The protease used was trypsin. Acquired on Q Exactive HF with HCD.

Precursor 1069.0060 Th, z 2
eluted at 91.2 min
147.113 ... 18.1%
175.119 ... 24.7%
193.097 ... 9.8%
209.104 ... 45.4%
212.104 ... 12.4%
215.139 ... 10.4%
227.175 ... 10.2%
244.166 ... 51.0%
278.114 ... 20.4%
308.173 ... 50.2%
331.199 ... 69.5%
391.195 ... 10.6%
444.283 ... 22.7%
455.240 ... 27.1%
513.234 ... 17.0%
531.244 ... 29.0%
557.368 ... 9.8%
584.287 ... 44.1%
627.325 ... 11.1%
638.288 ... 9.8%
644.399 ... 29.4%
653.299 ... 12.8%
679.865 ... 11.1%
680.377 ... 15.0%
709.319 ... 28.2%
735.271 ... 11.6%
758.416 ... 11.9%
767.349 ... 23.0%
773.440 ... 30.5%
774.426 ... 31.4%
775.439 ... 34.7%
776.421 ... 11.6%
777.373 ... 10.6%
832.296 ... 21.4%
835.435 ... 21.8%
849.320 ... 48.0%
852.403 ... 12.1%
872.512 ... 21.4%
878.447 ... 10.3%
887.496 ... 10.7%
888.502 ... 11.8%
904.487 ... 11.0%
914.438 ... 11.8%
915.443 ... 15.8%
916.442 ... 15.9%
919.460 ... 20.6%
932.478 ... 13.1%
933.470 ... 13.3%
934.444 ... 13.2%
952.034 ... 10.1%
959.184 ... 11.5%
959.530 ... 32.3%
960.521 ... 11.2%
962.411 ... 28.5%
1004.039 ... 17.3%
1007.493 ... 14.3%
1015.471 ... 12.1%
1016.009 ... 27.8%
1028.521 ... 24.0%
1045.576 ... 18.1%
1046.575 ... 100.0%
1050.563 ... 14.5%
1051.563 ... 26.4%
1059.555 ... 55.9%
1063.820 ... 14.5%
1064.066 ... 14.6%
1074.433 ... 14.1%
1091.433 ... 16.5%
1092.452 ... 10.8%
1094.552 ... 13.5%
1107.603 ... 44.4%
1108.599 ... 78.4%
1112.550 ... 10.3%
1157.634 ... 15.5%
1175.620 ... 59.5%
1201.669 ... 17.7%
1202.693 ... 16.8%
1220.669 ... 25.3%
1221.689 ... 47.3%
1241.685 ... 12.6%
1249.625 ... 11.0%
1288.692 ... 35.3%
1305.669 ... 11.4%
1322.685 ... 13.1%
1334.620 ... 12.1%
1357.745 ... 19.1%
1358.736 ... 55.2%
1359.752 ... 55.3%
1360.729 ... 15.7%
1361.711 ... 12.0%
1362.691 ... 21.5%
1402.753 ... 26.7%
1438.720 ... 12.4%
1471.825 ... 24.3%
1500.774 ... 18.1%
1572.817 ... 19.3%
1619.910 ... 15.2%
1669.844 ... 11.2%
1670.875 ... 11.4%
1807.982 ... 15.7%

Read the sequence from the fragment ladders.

Precursor record: m/z 1069.0060 | charge 2+ | neutral mass 2135.997 Da.

y fragments, read from the C-terminus, starting with one water and one proton (19.018):
y1 147.113: +128.095 = K
y2 244.166: +97.053 = P
y3 331.199: +87.033 = S
y4 444.283: +113.084 = L/I
y5 557.368: +113.085 = L/I
y6 644.399: +87.031 = S
y7 773.440: +129.041 = E
y8 872.512: +99.072 = V
y10 1046.575: +174.063 = a gap consistent with S + S
y11 1175.620: +129.045 = E
y12 1288.692: +113.072 = L/I
y13 1402.753: +114.061 = N
MH+ exceeds the last y ion by 734.25, corresponding to an unassigned stretch

b series, N-terminal end first, starting from the mass of a proton (1.007):
b2 209.104: +208.097 = possibly A + H (order not shown)
b3 308.173: +99.069 = V
b4 455.240: +147.067 = F
b5 584.287: +129.047 = E
b6 735.271: +150.984 = C(+47.98)
b7 849.320: +114.049 = N
b8 962.411: +113.091 = L/I

Sequence with mass gaps: (208.097 Da)VFEC[+47.9847]NLE(174.063 Da)VESLLSPK. Each L may be isoleucine.

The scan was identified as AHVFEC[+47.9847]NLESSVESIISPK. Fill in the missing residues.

208.097 Da is AH, whose residues add up to 208.096.
174.063 Da is SS, whose residues add up to 174.064.
Total: 2136.004 Da calculated, 2135.997 Da from the precursor.

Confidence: 90%
Labelled peaks: y1 at 147.113; b2 at 209.104; y2 at 244.166; b3 at 308.173; y3 at 331.199; y4 at 444.283; b4 at 455.240; y5 at 557.368; b5 at 584.287; y6 at 644.399; b6 at 735.271; y7 at 773.440; y14²⁺ at 777.373; b7-NH3 at 832.296; b7 at 849.320; y8 at 872.512; b8 at 962.411; y10 at 1046.575; b9-NH3 at 1074.433; y11 at 1175.620; y12 at 1288.692; y13 at 1402.753